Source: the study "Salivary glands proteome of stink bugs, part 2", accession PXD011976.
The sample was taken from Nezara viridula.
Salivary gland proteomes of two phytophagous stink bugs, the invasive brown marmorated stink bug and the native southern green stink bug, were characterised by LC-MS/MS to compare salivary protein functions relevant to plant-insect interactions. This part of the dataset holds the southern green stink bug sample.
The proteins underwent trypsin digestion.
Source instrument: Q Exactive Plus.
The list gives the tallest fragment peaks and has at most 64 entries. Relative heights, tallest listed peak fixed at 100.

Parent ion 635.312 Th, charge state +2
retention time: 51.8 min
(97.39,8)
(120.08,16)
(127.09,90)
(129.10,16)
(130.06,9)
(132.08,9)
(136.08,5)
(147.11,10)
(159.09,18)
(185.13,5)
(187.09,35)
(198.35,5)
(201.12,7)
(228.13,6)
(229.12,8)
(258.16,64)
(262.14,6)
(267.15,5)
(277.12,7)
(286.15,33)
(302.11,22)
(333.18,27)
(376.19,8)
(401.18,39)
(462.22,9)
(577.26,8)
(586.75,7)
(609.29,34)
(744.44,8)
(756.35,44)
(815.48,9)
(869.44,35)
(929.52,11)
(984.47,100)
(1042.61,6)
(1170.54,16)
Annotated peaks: 984.47: y(8)+ | 258.16: a(2)+ | 756.35: y(6)+ | 401.18: b(3)+ | 869.44: y(7)+ | 609.29: y(5)+ | 286.15: b(2)+ | 333.18: y(3)+ | 302.11: int. WD | 159.09: W immonium | 120.08: F immonium | 1170.54: y(9)+ | 129.10: y(1)-H2O+ | 147.11: y(1)+ | 462.22: y(4)+ | 577.26: y(9)-NH3++ | 229.12: int. DL | 376.19: int. DLF | 277.12: int. FE | 201.12: int. DL-CO | 262.14: y(2)+
Shortlist: {"VWDLFFEADK": "secure, 99%"}
Modified residues: none | Theoretical neutral mass: 1268.6077 Da | Protein match: Eukaryotic translation initiation factor 3 subunit C (NEZAVI_LOCUS14530, A0A9P0HSJ9) | Organism: Nezara viridula | Order not fixed by the main ion series: none